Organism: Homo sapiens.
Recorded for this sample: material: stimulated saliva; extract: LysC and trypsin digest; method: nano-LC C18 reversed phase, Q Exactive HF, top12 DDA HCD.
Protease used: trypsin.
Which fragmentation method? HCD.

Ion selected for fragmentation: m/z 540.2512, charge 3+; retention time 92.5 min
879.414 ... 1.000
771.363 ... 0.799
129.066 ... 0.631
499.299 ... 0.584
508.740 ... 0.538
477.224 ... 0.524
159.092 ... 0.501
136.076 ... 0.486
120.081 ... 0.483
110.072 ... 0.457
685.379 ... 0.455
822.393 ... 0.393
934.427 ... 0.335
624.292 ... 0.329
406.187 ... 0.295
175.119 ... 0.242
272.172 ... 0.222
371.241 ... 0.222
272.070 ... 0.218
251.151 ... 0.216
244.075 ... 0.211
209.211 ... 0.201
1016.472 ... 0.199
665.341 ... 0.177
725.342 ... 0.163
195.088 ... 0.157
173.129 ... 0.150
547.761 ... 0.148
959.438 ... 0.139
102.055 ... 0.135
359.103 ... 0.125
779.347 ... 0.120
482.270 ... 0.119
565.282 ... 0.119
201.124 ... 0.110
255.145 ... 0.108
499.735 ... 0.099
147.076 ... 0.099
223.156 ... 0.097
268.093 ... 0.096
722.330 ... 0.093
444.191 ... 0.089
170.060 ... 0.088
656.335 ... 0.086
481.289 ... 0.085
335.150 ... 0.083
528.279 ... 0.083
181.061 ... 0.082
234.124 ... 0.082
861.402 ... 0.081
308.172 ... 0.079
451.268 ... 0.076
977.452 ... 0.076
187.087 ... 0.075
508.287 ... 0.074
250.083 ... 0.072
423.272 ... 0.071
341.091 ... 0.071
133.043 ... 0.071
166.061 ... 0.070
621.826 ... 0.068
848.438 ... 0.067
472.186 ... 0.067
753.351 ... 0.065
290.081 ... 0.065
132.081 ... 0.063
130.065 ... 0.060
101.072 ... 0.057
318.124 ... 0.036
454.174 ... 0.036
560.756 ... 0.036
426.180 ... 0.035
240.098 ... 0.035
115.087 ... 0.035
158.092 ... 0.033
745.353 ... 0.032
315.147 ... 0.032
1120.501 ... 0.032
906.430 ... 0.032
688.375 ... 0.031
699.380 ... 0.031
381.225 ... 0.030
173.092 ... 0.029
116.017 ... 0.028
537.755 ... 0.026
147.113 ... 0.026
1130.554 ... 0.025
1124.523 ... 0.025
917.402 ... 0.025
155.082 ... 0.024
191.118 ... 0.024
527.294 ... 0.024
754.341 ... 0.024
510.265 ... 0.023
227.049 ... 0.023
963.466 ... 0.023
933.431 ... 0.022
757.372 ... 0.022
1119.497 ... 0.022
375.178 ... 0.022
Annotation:
- y1 +R, 175.119
- y2 +C(cam), 335.150
- y3 +A, 406.187
- y4 +A, 477.224
- y5 +F, 624.292
- y6 +T, 725.342
- y7 +P, 822.393
- y8 +G, 879.414
- y9 +H, 1016.472
- y9^2, 508.740
- y10^2 +L, 565.282
- y11^2 +I, 621.826
- y12^2 +S, 665.341
- y13^2 +C(cam), 745.353
- b2 +Q(deam)C(cam), 290.081
- y1-NH3, 158.092
- y2-NH3, 318.124
- y8-H2O, 861.402
- y9-H2O^2, 499.735
- y12-H2O^2, 656.335
- b2-H2O, 272.070
- b3-H2O, 359.103
- b4-H2O, 472.186
- b6-H2O, 722.330
- b7-H2O, 779.347
- b9-H2O, 977.452
- b10-H2O, 1124.523
- a1, 102.055
- int(GP), 155.082
- int(SI-CO), 173.129
- int(HG), 195.088
- int(SI), 201.124
- int(LH-CO), 223.156
- int(LH), 251.151
- int(LHG), 308.172
- int(SILH), 451.268
- imm(H), 110.072
- imm(F), 120.081
- imm(C(cam)), 133.043
ID: Q(deam)C(cam)SILHGPTFAAC(cam)R
Confidence: 0.90
Other contenders: none found
Modifications: deamidation on Q1, carbamidomethylation on C2 and carbamidomethylation on C13
Mass error: -4.6 ppm
Share of listed intensity explained: 50%
Species: Homo sapiens
Order not fixed by the main ion series: none
Another precursor seems to contribute: ERIEQDYWQVPR/3 at m/z 540.27, with y2 272.172, y3 371.241, y4 499.299, b4 528.279, y5 685.379, b6 771.363, y6 848.438, b7 934.427, y7 963.466, b8 1120.501